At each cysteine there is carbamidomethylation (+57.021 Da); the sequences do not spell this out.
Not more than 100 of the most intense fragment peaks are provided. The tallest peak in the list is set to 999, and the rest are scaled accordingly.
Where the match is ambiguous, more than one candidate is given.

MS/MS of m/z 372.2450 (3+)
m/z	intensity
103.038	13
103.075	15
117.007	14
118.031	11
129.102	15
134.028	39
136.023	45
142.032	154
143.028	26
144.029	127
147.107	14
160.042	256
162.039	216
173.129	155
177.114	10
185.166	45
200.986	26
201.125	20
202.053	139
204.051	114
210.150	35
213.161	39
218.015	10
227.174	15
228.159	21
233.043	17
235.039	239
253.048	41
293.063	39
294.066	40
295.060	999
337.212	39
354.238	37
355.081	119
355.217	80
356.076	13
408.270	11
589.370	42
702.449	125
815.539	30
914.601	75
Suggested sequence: TVVLLADKKK, 90%
PTMs: none; Molecular formula: C51H95N13O14; Calculated mass: 1113.7121 Da; Explained intensity: 13%; Cleavages seen: 4 of 9; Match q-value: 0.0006; Source protein: Mucin-2 (MUC2, Q02817); Taxon: Homo sapiens; Precursor neutral mass: 1113.713 Da
Peaks accounted for:
  173.129 a2
  702.449 y6
  914.601 y8
  589.370 y5
  815.539 y7
  201.125 b2
  129.102 y1-H2O
  408.270 y7²⁺

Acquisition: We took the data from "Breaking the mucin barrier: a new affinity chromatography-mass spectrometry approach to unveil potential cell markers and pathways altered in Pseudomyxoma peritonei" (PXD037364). Organisms in this study: Homo sapiens and Trypanosoma cruzi cruzi. Proteins were cut into peptides with trypsin. MS/MS acquired on TripleTOF 6600.